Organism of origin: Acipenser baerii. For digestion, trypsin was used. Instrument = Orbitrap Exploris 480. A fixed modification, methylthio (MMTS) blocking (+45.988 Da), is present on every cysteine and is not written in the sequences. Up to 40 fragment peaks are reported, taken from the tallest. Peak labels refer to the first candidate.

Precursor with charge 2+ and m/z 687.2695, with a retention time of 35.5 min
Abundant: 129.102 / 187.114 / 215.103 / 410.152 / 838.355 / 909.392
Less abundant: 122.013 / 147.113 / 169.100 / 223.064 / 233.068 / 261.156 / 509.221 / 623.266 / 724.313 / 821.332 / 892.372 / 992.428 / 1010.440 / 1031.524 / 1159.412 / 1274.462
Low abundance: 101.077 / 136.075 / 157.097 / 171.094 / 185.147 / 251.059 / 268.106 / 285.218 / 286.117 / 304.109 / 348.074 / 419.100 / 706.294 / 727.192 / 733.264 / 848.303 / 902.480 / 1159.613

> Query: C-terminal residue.
Lysine, symbol K.

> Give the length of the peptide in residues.
12 residues.

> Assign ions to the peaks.
  147.113 y1
  261.156 y2
  410.152 y3
  509.221 y4
  623.266 y5
  724.313 y6
  838.355 y7
  909.392 y8
  1010.440 y9
  1274.462 y11
  215.103 b2
  129.102 y1-H2O
  706.294 y6-H2O
  821.332 y7-NH3
  892.372 y8-NH3
  992.428 y9-H2O
  733.264 b7-H2O

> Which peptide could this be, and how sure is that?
{"VDCTANTNVCNK": 0.99}

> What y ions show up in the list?
y1, y2, y3, y4, y5, y6, y7, y8, y9 and y11.